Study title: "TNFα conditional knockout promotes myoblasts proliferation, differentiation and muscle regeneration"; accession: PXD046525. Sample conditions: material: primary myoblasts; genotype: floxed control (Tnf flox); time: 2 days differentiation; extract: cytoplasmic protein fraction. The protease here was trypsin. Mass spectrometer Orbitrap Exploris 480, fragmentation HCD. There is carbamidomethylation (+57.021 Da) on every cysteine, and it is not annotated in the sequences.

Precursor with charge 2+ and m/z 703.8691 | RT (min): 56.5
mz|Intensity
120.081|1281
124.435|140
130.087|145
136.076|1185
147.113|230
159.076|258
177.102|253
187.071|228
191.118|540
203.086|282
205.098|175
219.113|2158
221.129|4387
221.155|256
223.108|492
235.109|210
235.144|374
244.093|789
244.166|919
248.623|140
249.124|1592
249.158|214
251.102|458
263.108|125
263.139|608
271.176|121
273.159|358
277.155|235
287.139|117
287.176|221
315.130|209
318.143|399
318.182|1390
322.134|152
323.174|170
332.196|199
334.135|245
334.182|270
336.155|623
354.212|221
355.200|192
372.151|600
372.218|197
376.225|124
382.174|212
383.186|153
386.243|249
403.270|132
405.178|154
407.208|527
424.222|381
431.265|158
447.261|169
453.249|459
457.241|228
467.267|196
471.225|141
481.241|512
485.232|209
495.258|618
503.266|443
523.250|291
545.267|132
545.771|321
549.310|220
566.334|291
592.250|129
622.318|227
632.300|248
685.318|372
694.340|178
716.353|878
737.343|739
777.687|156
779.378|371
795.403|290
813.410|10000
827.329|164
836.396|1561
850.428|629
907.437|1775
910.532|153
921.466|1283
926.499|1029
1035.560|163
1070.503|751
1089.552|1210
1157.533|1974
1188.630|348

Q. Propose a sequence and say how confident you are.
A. FAVYLPPQAESGK (0.99)

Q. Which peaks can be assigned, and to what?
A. 147.113 -> y1 +K | 716.353 -> y7 | 813.410 -> y8 +P | 407.208 -> y8^2+ | 926.499 -> y9 +L | 1089.552 -> y10 +Y | 1188.630 -> y11 +V | 219.113 -> b2 +FA | 318.182 -> b3 +V | 481.241 -> b4 +Y | 130.087 -> y1-NH3 | 273.159 -> y3-H2O | 795.403 -> y8-H2O | 191.118 -> a2 | 453.249 -> a4 | 235.144 -> int VY-CO | 249.158 -> int YL-CO | 263.139 -> int VY | 277.155 -> int YL | 323.174 -> int PPQ | 376.225 -> int VYL | 447.261 -> int AVYL | 523.250 -> int PPQAE | 120.081 -> immonium F | 136.076 -> immonium Y
Probable second peptide in the scan: TFSYAGFEMQPK, charge 2, m/z 703.32; its peaks: 244.166 -> y2 | 249.124 -> b2 | 336.155 -> b3 | 503.266 -> y4 | 779.378 -> y6 | 836.396 -> y7 | 907.437 -> y8 | 1070.503 -> y9 | 1157.533 -> y10